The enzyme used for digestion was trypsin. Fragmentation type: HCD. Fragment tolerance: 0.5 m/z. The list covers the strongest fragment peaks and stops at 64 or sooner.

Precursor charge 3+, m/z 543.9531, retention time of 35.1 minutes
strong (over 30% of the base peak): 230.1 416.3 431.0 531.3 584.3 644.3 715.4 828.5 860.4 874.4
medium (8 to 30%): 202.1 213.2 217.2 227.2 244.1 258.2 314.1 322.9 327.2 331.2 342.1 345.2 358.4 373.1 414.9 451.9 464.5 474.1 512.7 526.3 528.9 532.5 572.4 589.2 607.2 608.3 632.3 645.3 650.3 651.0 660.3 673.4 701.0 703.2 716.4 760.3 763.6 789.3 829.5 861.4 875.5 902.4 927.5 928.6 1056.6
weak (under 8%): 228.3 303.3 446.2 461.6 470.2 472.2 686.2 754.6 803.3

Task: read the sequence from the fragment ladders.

At charge 3+, a precursor m/z of 543.9531 gives a neutral mass of 1628.837 Da.

y series (read from the C-terminus; start 19.018, water plus a proton):
y2 303.3: +284.3 = a gap that may be F + H, or H + M(+15.99), or K/Q + R (this step gives no order)
y3 416.3: +113.0 = L/I
y4 531.3: +115.0 = D
y5 644.3: +113.0 = L/I
y6 715.4: +71.1 = A
y7 828.5: +113.1 = L/I
y8 927.5: +99.0 = V
y9 1056.6: +129.1 = E
From the final y ion to the full peptide (MH+): 573.2 = an unresolved gap

b ions: N-terminus first, starting mass one proton (1.007):
b2 230.1: +229.1 = a gap that may be D + N, or K/Q + T (this step gives no order)
b3 331.2: +101.1 = T
b4 446.2: +115.0 = D
b6 703.2: +257.0 = a gap that may be A + W, or C(+57.02) + P, or E + K/Q, or R + T (this step gives no order)

Across the two ladders, b 446.2 to the complement of y 1056.6: 128.1 = K/Q

From these steps alone: (229.1 Da)TD(K/Q)EVLALDL(284.3 Da). Read L as L or I.

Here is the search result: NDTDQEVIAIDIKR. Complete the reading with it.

Gap 229.1 -> ND (229.070)
Gap 284.3 -> KR (284.196)
Total: 1628.837 Da calculated, 1628.837 Da from the precursor.

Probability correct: 0.99
Ions assigned: 303.3 (y2) | 416.3 (y3) | 531.3 (y4) | 644.3 (y5) | 322.9 (y5 2+) | 715.4 (y6) | 358.4 (y6 2+) | 828.5 (y7) | 414.9 (y7 2+) | 927.5 (y8) | 464.5 (y8 2+) | 1056.6 (y9) | 528.9 (y9 2+) | 650.3 (y11 2+) | 701.0 (y12 2+) | 230.1 (b2) | 331.2 (b3) | 446.2 (b4) | 703.2 (b6) | 686.2 (b6-NH3) | 202.1 (a2) | 645.3 (y5 iso1) | 716.4 (y6 iso1) | 829.5 (y7 iso1) | 928.6 (y8 iso1)